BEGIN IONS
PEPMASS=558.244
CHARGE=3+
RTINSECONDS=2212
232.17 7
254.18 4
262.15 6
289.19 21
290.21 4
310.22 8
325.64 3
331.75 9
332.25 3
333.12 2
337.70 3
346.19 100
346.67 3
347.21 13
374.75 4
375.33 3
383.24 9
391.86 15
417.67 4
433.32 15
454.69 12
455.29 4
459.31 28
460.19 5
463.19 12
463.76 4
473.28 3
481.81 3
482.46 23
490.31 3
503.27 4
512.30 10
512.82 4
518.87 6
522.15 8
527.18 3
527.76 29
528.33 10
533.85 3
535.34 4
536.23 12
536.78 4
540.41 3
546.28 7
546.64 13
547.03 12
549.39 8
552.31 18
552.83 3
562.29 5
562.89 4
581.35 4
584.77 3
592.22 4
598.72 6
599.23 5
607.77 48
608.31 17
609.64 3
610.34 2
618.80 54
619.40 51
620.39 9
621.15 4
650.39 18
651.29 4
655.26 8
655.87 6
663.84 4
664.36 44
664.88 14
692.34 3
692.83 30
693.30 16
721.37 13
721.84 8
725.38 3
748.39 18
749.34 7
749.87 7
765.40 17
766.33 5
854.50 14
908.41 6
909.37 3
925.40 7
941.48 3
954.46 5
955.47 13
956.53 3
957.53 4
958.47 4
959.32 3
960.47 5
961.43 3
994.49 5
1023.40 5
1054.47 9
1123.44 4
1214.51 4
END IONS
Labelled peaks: 346.19: y4+ | 619.40: y6+ | 607.77: b7++ | 664.36: b8++ | 692.83: b9++ | 527.76: b6++ | 459.31: y5+ | 289.19: y3+ | 552.31: precursor-H2O+++ | 650.39: b3+ | 748.39: y7+ | 765.40: b4+ | 433.32: b1+ | 721.37: b10++ | 463.19: b5++ | 454.69: y8++ | 512.30: y9++ | 620.39: y6+ iso1 | 383.24: b4++ | 1054.47: b6+ | 310.22: y6++ | 749.87: b11++ | 749.34: y7+ iso1 | 232.17: y2+ | 925.40: b5+ | 460.19: y5+ iso1 | 766.33: b4+ iso1 | 1023.40: y9+ | 1214.51: b7+ | 374.75: y7++ | 592.22: y10++ | 651.29: b3+ iso1 | 490.31: b2+ | 473.28: b2-NH3+
Peptide call: [TMTpro]-QGC[Carbamidomethyl]DC[Carbamidomethyl]EC[Carbamidomethyl]LGGGR, 99%
Modifications: a TMTpro tag on the N-terminus, carbamidomethylation on C3, carbamidomethylation on C5 and carbamidomethylation on C7 | Bonds covered: 11 of 11 | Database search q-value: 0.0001 | Observed mass: 1671.710 Da

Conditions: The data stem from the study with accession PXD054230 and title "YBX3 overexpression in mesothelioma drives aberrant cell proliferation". organism=Homo sapiens. Sample details: material: cultured cells; mixed conditions: mesothelioma patient-derived cell lines 7T, 8T, 13T and healthy primary control cells. The enzyme used for digestion was trypsin. For these measurements the instrument was Orbitrap Fusion Lumos and fragmentation was done by CID. Expect fragment mass errors of up to 0.5 m/z.